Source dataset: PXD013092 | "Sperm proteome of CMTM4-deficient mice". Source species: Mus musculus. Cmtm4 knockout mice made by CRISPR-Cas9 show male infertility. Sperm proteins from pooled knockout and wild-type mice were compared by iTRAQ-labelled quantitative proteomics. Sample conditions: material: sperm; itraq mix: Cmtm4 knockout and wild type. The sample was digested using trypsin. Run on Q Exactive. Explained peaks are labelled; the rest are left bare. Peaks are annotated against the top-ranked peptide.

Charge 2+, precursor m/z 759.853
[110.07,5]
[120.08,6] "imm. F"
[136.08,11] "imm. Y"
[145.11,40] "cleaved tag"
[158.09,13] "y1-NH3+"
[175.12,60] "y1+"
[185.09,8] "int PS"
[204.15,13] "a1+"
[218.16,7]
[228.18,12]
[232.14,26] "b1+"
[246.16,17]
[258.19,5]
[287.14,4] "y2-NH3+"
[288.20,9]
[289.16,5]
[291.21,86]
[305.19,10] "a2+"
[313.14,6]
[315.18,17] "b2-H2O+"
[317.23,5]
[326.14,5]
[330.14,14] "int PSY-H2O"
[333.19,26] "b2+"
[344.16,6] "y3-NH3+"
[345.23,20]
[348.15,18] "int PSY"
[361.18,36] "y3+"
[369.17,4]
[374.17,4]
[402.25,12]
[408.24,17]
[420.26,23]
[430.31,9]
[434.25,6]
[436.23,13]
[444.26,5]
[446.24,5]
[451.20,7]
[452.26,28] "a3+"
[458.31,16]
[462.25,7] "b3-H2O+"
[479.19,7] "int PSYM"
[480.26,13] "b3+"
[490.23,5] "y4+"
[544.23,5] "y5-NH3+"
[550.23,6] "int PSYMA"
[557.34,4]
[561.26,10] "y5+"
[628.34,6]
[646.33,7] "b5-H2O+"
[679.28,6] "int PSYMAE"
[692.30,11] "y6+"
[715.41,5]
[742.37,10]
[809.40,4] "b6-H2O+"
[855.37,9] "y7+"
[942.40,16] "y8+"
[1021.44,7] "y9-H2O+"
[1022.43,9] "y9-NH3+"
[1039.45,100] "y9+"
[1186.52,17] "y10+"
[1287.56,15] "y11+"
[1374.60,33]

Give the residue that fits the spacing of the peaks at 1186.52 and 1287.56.
For a gap of 101.04, the match is threonine (T), with residue mass 101.05.

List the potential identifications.
(+144.10)-STFPSYMAEGER (prob. 99%)

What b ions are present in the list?
b1, b2 and b3.

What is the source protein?
Outer dynein arm-docking complex subunit 4 (Odad4, Q9D4B2), residues 9 to 20.

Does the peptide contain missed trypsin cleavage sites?
Zero.